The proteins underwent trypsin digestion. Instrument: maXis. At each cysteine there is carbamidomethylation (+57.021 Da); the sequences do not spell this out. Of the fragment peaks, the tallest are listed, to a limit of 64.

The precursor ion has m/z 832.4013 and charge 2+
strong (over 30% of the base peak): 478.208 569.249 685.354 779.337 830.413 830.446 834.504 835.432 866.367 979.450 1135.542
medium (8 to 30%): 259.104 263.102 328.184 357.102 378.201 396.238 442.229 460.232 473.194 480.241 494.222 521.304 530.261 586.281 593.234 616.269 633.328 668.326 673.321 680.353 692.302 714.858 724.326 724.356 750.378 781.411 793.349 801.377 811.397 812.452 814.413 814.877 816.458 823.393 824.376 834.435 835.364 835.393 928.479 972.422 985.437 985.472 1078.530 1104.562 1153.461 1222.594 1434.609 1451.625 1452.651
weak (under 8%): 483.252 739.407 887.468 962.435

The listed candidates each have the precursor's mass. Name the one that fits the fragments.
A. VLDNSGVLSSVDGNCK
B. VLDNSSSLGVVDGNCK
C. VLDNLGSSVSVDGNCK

The peptide is VLDNSGVLSSVDGNCK (A). b and y ions with a match: 12 for A, 8 for B and 8 for C.

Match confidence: 99%
Ion assignments: internal NSG (259.104), b3 (328.184), b4 (442.229), y4 (478.208), b6-NH3 (569.249), b6 (586.281), y5 (593.234), b7-NH3 (668.326), b7 (685.354), y6 (692.302), y7 (779.337), b8-NH3 (781.411), precursor-H2O++ (823.393), y8 (866.367), y9 (979.450), y10 (1078.530), y11 (1135.542), y14-NH3 (1434.609)